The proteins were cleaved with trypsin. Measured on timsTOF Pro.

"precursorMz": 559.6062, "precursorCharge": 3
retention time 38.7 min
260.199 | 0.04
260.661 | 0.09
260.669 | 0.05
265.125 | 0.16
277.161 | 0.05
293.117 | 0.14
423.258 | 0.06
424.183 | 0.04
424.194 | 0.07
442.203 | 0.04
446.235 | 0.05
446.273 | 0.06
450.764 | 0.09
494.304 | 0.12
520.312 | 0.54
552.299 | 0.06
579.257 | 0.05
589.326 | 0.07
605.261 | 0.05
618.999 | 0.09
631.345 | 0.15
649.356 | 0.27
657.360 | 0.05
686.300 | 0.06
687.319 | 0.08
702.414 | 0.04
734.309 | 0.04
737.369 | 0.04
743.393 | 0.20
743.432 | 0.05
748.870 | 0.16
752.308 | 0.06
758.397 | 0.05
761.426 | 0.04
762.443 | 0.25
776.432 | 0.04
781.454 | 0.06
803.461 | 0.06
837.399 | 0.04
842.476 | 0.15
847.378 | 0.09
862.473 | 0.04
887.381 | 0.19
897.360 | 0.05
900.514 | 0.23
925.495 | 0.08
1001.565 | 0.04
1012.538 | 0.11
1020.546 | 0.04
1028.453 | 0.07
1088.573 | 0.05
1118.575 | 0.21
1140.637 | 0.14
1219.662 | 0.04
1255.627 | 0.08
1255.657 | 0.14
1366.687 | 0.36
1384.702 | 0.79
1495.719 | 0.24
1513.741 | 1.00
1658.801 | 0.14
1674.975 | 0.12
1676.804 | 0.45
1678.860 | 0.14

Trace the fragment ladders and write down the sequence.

Since the precursor at m/z 559.6062 has charge 3+, its neutral mass is 1675.797 Da.

y ladder from the C-terminus, baseline water + proton = 19.018:
y2 260.199: +241.181 = maybe K + L/I; order not shown
y3 423.258: +163.059 = Y
y4 520.312: +97.054 = P
y5 649.356: +129.044 = E
y6 762.443: +113.087 = L/I
y7 925.495: +163.052 = Y
y8 1012.538: +87.043 = S
y9 1140.637: +128.099 = K
y10 1255.657: +115.020 = D
y11 1384.702: +129.045 = E
y12 1513.741: +129.039 = E
Final y -> MH+: 163.06 = Y

For the b series, read from the N-terminus and start from a proton (1.007):
b2 293.117: +292.110 = maybe E + Y; order not shown
b(n) 752.308: +459.191 = a gap that this step does not resolve
b(n) 1028.453: +276.145 = maybe L/I + Y; order not shown

That gives YEEDKSYLEPY[241.181 Da]; these steps do not settle the rest. I and L are not distinguished.

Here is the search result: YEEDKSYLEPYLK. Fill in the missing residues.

Gap 241.181 -> LK (241.179)
The peptide's calculated mass is 1675.798 Da.

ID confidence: 0.99
Peak identities: 260.199 y2+, 260.661 y4++, 293.117 b2+, 423.258 y3+, 520.312 y4+, 579.257 b9++, 631.345 y5-H2O+, 649.356 y5+, 734.309 b6-H2O+, 748.870 y12-NH3++, 752.308 b6+, 762.443 y6+, 897.360 b7-H2O+, 925.495 y7+, 1012.538 y8+, 1028.453 b8+, 1140.637 y9+, 1255.657 y10+, 1366.687 y11-H2O+, 1384.702 y11+, 1495.719 y12-H2O+, 1513.741 y12+, 1676.804 prec+